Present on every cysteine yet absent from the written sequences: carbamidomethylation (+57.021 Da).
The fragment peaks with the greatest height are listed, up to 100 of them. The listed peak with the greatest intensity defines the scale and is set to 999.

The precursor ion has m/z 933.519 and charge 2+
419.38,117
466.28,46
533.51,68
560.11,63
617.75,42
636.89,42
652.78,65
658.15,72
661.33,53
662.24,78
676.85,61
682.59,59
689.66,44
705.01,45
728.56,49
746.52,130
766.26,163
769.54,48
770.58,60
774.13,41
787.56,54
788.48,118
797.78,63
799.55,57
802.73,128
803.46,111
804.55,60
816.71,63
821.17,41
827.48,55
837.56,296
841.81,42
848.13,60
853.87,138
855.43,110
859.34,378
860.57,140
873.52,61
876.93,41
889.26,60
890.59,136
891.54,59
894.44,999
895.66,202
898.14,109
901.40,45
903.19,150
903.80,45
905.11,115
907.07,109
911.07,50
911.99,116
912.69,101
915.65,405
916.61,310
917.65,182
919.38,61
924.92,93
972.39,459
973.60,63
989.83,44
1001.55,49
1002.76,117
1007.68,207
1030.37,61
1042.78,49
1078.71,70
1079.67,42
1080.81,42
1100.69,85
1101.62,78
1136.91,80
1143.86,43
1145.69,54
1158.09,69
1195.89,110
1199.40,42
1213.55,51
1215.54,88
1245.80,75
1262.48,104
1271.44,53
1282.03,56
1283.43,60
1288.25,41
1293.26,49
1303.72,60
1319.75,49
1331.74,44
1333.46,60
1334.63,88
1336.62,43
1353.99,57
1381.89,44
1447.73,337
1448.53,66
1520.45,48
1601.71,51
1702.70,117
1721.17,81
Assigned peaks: [(662.24, "y6-H2O+"), (859.34, "b8+"), (894.44, "y8+"), (972.39, "b9+"), (1007.68, "y9+"), (1334.63, "y12+"), (1702.70, "b16-NH3+")]
Best candidate: TSKSKVVELLTNGTNFK - good
Modified residues: none
Chemical formula: C82H140N22O27
Calculated monoisotopic mass: 1865.0258 Da
Backbone bonds with an ion: 3 of 16
Protein: Glycerol-3-phosphate O-acyltransferase 2 (GPT2, P36148)

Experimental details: The sample was obtained from Saccharomyces cerevisiae. Recorded for this sample: material: mother cells; treatment: alpha-factor synchronization; time: one cell cycle after G1 release; fraction: fraction 2. Protease: trypsin. The peptides were measured on LTQ Orbitrap. Fragments were measured at unit resolution, so match them within 0.5 m/z.